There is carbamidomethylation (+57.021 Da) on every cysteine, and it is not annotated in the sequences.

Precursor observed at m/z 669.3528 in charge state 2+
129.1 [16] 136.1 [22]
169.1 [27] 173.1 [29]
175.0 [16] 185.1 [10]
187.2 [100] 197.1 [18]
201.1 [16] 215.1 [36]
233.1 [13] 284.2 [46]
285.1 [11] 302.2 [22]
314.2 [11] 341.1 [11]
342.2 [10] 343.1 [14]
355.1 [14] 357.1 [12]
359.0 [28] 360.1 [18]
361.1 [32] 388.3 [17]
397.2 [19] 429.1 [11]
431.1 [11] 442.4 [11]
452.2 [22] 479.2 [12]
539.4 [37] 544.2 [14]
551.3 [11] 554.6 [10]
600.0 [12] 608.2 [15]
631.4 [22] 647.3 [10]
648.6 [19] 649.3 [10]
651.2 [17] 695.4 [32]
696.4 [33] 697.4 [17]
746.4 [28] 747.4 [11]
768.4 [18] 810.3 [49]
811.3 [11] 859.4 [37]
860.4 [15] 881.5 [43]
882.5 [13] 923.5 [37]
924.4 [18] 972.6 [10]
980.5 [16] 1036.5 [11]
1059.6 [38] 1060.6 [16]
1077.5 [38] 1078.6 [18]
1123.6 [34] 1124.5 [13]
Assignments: 129.1 (y1-H2O); 187.2 (a2); 197.1 (b2-H2O); 215.1 (b2); 284.2 (b3-H2O); 302.2 (b3); 397.2 (b4-H2O); 452.2 (y4); 551.3 (y5); 608.2 (y6); 695.4 (y7); 810.3 (y8); 811.3 (y8 M+1); 923.5 (y9); 924.4 (y9 M+1); 1036.5 (y10); 1123.6 (y11); 1124.5 (y11 M+1)
Potential peptides:
1) TLSIIDSGVGM(ox)TK (99%)
Modified residues: oxidation on M11
Molecular formula: C56H100N14O21S
Theoretical neutral mass: 1336.6908 Da
Share of listed intensity explained: 37%
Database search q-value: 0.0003
Protein match: Histidine kinase/HSP90-like ATPase domain-containing protein (A0A3Q7FGG9)
Position in protein: 80-92

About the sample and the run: Origin (species): Solanum lycopersicum. Recorded for this sample: strain: Micro-Tom; material: fruit plastoglobules. Proteins were cut into peptides with trypsin. For these measurements the instrument was Orbitrap Exploris 480. Fragment m/z values are accurate only to about 0.5.